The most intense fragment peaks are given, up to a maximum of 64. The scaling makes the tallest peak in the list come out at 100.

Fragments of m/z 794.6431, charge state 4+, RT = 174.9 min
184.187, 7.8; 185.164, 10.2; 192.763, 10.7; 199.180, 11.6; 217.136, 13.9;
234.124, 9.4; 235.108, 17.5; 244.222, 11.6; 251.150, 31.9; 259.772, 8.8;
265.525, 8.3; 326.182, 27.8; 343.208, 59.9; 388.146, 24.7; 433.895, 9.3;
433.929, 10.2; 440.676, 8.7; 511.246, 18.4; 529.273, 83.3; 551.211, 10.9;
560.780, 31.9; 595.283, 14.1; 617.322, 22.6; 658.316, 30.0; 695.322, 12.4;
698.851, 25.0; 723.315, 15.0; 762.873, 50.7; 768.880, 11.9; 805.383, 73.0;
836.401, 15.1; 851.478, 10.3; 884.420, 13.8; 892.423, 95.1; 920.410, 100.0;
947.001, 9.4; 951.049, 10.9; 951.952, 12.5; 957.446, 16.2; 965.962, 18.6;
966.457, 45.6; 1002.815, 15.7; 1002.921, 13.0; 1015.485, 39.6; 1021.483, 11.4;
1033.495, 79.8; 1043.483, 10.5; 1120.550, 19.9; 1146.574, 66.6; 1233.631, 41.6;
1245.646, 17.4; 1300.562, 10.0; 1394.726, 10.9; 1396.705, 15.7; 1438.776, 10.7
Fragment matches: 343.208 (y3 +PAR), 529.273 (y5 +GE), 658.316 (y6 +E), 805.383 (y7 +F), 920.410 (y8 +D), 1033.495 (y9 +L), 1146.574 (y10 +I), 1245.646 (y11 +V), 251.150 (b2 +IH), 723.315 (b6), 836.401 (b7 +L), 1021.483 (b9 +GQ), 511.246 (b9^2+), 1120.550 (b10 +V), 560.780 (b10^2+), 1233.631 (b11 +L), 617.322 (b11^2+), 1396.705 (b12 +Y), 698.851 (b12^2+), 892.423 (b16^2+), 595.283 (b16^3+), 965.962 (b17^2+ +F), 1015.485 (b18^2+ +V), 326.182 (y3-NH3), 768.880 (b14-H2O^2+), 957.446 (b17-NH3^2+), 695.322 (a6), 388.146 (internal TGND)
Proposed peptide: IHGDYHLGQVLYTGNDFVILDFEGEPAR, probability 99%
Formula: C145H211N37O44 | Theoretical neutral mass: 3174.5411 Da | Precursor mass error: +0.7 ppm | Share of listed intensity explained: 73% | Cleavages seen: 16 of 27 | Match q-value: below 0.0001 | From protein: Maltokinase (treS, Q8KAR7) | Position in protein: 961-988 | Neutral mass: 3174.543 Da | Order taken from the database: I1-H2, G3-H6, G8-Q9, T13-D16, G24-E25, P26-R28

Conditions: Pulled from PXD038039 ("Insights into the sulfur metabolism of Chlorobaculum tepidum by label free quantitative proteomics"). Derived from Chlorobaculum tepidum TLS. Sample conditions: material: whole cell lysate; time: 20 hours post incubation. Protease used: trypsin. Peptides were fragmented with HCD.